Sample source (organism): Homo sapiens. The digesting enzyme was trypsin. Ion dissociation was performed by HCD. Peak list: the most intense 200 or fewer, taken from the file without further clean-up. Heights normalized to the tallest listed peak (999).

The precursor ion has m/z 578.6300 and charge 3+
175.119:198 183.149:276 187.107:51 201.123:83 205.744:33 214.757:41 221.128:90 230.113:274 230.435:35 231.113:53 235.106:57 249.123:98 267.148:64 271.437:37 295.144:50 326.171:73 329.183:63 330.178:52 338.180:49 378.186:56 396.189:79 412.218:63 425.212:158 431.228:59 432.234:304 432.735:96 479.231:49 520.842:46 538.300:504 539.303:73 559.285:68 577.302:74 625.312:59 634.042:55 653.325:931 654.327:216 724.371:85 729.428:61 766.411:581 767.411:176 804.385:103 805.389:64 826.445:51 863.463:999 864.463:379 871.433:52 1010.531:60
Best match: TQVTFFFPLDLSYR
Match probability: 0.90
Modified residues: none | Molecular formula: C84H120N18O22 | Calculated monoisotopic mass: 1732.8825 Da | Precursor mass error: -8.2 ppm | Cleavages seen: 10 of 13 | Measured neutral mass: 1732.868 Da | Order taken from the database: T1-Q2, T4-F6
Interpreted peaks:
  175.119 y1
  338.180 y2
  425.212 y3
  538.300 y4
  653.325 y5
  766.411 y6
  863.463 y7
  432.234 y7++
  1010.531 y8
  230.113 b2
  329.183 b3
  724.371 b6
  871.433 b7
  412.218 b4-H2O
  559.285 b5-H2O
  201.123 int. VT
  221.128 int. TF-CO
  231.113 int. TF-H2O
  249.123 int. TF
  267.148 int. FF-CO
  295.144 int. FF
  326.171 int. PLD
  396.189 int. TFF
  432.735 y7++ 13C
  539.303 y4 13C
  654.327 y5 13C
  767.411 y6 13C
  864.463 y7 13C